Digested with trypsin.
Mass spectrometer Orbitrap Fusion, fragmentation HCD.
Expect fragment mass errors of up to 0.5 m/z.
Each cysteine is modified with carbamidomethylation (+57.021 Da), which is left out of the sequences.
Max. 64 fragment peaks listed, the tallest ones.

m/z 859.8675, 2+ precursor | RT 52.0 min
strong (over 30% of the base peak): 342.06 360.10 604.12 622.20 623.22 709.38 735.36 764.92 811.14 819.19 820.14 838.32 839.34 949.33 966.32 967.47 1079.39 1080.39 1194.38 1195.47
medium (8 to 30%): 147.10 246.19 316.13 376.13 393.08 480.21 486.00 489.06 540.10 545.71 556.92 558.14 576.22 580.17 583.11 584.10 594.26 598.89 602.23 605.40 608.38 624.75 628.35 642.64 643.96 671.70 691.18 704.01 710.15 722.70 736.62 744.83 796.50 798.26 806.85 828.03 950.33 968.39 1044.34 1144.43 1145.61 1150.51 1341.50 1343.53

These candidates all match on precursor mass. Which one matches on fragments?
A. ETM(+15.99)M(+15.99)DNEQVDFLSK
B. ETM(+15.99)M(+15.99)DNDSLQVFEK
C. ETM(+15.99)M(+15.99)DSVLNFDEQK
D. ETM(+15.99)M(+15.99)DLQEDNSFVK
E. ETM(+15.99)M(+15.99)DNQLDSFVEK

Choose D, ETM(+15.99)M(+15.99)DLQEDNSFVK. The counts of b and y ions that match are 7 for A, 7 for B, 7 for C, 14 for D and 7 for E.

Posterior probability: 0.99
Annotated peaks:
147.10	y1
246.19	y2
360.10	b3-H2O
376.13	y3-NH3
393.08	y3
480.21	y4
540.10	y9++
576.22	y5-H2O
594.26	y5
671.70	y11++
691.18	y6-H2O
709.38	y6
744.83	y12++
838.32	y7
839.34	y7 isotope
949.33	y8-NH3
950.33	y8-NH3 isotope
966.32	y8
967.47	y8 isotope
1079.39	y9
1080.39	y9 isotope
1194.38	y10
1195.47	y10 isotope
1341.50	y11